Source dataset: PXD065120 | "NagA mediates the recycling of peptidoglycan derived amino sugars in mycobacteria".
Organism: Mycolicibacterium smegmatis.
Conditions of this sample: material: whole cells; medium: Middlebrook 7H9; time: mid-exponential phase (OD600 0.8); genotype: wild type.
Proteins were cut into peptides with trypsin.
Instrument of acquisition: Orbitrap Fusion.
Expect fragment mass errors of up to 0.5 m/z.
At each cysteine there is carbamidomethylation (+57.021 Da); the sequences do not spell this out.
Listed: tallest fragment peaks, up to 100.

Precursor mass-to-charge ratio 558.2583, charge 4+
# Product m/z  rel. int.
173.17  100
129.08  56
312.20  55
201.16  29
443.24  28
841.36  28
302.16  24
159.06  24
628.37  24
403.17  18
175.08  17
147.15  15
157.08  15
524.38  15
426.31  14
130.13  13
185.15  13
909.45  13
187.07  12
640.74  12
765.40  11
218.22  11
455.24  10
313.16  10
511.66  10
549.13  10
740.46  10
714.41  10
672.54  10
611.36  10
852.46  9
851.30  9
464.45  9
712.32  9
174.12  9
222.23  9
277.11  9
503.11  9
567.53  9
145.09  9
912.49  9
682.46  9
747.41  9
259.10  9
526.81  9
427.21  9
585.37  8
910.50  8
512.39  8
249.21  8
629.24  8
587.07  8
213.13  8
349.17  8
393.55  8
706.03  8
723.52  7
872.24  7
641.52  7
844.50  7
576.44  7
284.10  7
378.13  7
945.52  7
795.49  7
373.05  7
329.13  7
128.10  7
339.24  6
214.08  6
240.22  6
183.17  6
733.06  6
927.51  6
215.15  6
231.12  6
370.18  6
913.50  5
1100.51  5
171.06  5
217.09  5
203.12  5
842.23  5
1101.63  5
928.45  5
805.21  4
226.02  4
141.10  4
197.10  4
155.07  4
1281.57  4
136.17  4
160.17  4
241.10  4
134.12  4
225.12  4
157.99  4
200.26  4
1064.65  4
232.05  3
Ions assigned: 147.15 [y1+ +K], 218.22 [y2+ +A], 349.17 [y3+ +M], 175.08 [y3++], 795.49 [y7+], 852.46 [y8+ +G], 909.45 [y9+ +G], 455.24 [y9++], 511.66 [y10++ +L], 576.44 [y11++ +E], 640.74 [y12++ +E], 714.41 [y13++ +M(+15.99)], 201.16 [b2+ +TV], 302.16 [b3+ +T], 129.08 [y1-H2O+], 200.26 [y2-H2O+], 183.17 [b2-H2O+], 284.10 [b3-H2O+], 585.37 [b6-H2O+], 173.17 [a2+], 910.50 [y9+ isotope]
Ranking:
* TVTGEDVTM(+15.99)EELGGAHTHMAK: 99%
Mods: oxidation on M9
Precursor mass error: -0.0 ppm
Intensity explained: 34%
Bond coverage: 12 of 20
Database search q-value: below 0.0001
Protein's organism: Mycolicibacterium smegmatis
Neutral mass: 2229.004 Da
Order not fixed by the main ion series: T1-V2, G4-T8, A15-H18